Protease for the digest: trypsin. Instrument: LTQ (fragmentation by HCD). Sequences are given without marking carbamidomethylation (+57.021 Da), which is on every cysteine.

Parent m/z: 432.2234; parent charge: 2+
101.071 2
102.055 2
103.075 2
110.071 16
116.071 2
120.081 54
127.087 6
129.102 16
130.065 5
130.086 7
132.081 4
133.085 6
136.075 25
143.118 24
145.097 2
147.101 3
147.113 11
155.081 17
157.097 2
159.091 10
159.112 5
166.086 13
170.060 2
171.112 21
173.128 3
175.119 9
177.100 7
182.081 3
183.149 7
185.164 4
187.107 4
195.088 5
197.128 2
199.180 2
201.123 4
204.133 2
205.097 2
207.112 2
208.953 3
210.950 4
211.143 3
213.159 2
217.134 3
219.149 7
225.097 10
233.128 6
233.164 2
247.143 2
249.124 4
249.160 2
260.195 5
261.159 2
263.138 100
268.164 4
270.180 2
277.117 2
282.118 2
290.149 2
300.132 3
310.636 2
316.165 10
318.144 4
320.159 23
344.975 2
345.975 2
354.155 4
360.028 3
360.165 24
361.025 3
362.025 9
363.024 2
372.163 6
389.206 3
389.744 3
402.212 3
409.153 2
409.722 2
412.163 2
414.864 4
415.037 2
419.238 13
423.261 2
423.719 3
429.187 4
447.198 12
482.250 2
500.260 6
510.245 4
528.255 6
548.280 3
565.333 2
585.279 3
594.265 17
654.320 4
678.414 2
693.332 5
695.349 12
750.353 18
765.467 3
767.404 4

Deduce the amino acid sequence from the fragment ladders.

Precursor m/z 432.2234, charge 2+, neutral mass 862.432 Da.

The y ladder begins at 19.018 (water plus a proton) and is read from the C-terminus:
y1 166.086: +147.068 = F
y3 360.165: +194.079 = a gap that fits G + H (order open)
y4 447.198: +87.033 = S
y5 594.265: +147.067 = F
y6 693.332: +99.067 = V
y7 750.353: +57.021 = G
Intact peptide (MH+) less the final y ion: 113.09 = L/I

The b ladder begins at 1.007 (a proton) and is read from the N-terminus:
b2 171.112: +170.105 = a gap that fits A + V, or G + L/I (order open)
b3 270.180: +99.068 = V

Combined: LGVFS[gap 194.079]F. These steps give only the mass of each gap. Each L may be isoleucine.

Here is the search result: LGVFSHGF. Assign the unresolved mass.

- HG: calculated 194.080, observed 194.079
Calculated mass 862.434 Da; observed 862.432 Da.

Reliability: 0.99
Ion assignments: {"166.086": "y1", "360.165": "y3", "447.198": "y4", "594.265": "y5", "693.332": "y6", "750.353": "y7", "171.112": "b2", "270.180": "b3", "205.097": "y2-H2O", "429.187": "y4-H2O", "143.118": "a2", "282.118": "internal SHG", "354.155": "internal FSH-H2O", "372.163": "internal FSH", "110.071": "imm(H)", "120.081": "imm(F)"}